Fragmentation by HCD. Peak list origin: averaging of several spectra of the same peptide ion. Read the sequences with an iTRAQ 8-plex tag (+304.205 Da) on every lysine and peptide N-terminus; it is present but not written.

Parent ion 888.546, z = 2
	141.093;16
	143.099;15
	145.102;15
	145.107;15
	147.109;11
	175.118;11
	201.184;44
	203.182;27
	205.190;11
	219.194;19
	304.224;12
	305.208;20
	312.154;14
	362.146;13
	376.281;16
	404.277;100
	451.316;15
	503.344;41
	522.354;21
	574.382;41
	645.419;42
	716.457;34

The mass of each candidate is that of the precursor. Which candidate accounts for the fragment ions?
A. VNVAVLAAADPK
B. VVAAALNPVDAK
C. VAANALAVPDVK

VVAAALNPVDAK, candidate B.

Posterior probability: 0.99
Explained peaks: intact tag = 305.208, int. PVD = 312.154, a1 = 376.281, b1 = 404.277, y1 = 451.316, b2 = 503.344, y2 = 522.354, b3 = 574.382, b4 = 645.419, b5 = 716.457